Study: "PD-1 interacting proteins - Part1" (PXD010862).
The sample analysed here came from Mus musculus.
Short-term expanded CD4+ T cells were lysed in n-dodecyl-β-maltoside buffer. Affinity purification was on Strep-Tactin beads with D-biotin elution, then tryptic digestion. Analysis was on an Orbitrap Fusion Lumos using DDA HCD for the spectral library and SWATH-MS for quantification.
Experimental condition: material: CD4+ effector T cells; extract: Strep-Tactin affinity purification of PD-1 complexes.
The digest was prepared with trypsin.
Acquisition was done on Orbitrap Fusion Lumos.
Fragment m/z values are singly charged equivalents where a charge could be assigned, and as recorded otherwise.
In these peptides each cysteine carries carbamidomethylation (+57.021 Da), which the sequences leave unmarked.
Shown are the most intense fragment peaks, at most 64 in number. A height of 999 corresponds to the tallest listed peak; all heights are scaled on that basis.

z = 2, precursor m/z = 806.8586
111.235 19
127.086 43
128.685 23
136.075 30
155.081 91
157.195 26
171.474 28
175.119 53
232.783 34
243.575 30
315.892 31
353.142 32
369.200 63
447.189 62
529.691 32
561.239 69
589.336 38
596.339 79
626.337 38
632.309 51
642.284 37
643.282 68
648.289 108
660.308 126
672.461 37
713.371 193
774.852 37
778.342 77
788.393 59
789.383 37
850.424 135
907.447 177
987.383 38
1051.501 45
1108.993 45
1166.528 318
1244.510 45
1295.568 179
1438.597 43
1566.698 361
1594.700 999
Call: GPYES(+27.99)GSGHSSGLGHR
Assignment confidence: very likely, 90%
Not ruled out: none
PTMs: formylation on S5
Elemental formula: C66H97N23O25
Calculated mass: 1611.7026 Da
Precursor mass error: +0.0 ppm
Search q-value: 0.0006
From protein: Hornerin (HRNR, Q86YZ3)
Organism: Homo sapiens
Neutral mass: 1611.703 Da
Residues whose order the peaks leave open: G6-S7, S11-L13, G14-H15
Assigned peaks:
111.235 19 ?
127.086 43 a2
128.685 23 ?
136.075 30 immonium Y
155.081 91 b2
157.195 26 ?
171.474 28 ?
175.119 53 y1
232.783 34 ?
243.575 30 ?
315.892 31 ?
353.142 32 ?
369.200 63 y3
447.189 62 b4
529.691 32 ?
561.239 69 ?
589.336 38 ?
596.339 79 ?
626.337 38 y6
632.309 51 ?
642.284 37 ?
643.282 68 ?
648.289 108 y13^2
660.308 126 ?
672.461 37 ?
713.371 193 y7
774.852 37 ?
778.342 77 y15^2
788.393 59 ?
789.383 37 ?
850.424 135 y8
907.447 177 y9
987.383 38 b10
1051.501 45 y11
1108.993 45 ?
1166.528 318 y12
1244.510 45 b13
1295.568 179 y13
1438.597 43 b15
1566.698 361 ?
1594.700 999 ?